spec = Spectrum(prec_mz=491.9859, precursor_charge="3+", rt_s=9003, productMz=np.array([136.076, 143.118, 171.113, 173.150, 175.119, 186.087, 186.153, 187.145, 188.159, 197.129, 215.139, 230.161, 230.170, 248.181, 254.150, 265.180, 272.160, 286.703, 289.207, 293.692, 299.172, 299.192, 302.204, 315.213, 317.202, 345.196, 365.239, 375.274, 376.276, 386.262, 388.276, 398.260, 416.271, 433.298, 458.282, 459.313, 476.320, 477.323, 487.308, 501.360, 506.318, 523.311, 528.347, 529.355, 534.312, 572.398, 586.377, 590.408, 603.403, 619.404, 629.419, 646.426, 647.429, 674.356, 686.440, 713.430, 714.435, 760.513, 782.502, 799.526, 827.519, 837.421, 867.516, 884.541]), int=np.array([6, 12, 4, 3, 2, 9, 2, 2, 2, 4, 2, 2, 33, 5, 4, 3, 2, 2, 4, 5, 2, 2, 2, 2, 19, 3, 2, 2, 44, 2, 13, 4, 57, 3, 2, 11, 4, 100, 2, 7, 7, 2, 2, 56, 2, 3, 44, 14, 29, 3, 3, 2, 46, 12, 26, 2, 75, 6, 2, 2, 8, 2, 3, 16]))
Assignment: [TMT6plex]-SVLGQLGITK[TMT6plex]
Estimated confidence: firm
Other candidates: none
Modified residues: a TMT 6/10/11-plex tag on the N-terminus and a TMT 6/10/11-plex tag on K10 | Molecular formula: C61[13C]8H122N14[15N]2O18 | Calculated monoisotopic mass: 1472.9332 Da | Error: +1.8 ppm | Intensity explained: 84% | Cleavages seen: 9 of 9 | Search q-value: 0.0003 | Precursor neutral mass: 1472.936 Da
Peak identities: 376.276 is y1 | 477.323 is y2 | 590.408 is y3 | 647.429 is y4 | 760.513 is y5 | 317.202 is b1 | 416.271 is b2 | 529.355 is b3 | 586.377 is b4 | 714.435 is b5 | 827.519 is b6 | 884.541 is b7 | 459.313 is y2-H2O | 230.161 is y2-H2O²⁺ | 572.398 is y3-H2O | 286.703 is y3-H2O²⁺ | 629.419 is y4-H2O | 315.213 is y4-H2O²⁺ | 398.260 is b2-H2O | 867.516 is b7-NH3 | 289.207 is a1 | 388.276 is a2 | 501.360 is a3 | 686.440 is a5 | 799.526 is a6 | 143.118 is LG-CO internal | 171.113 is LG internal | 186.087 is GQ internal | 187.145 is IT-CO internal | 197.129 is IT-H2O internal | 215.139 is IT internal | 254.150 is GIT-H2O internal | 272.160 is GIT internal | 299.172 is LGQ internal | 230.170 is tag ion

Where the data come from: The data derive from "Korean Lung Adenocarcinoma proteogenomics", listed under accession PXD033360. Material from Homo sapiens was analysed. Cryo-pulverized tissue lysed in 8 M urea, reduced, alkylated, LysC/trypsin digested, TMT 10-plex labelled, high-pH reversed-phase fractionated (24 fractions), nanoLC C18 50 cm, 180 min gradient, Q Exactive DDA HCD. Conditions of this sample: material: lung tissue; clinical group: never-smoker lung adenocarcinoma without EGFR or ALK alteration; extract: tryptic peptides, high-pH reversed-phase fraction, global proteome; fraction: 5. Proteins were digested with trypsin. How were the spectra acquired? On Q Exactive, using HCD.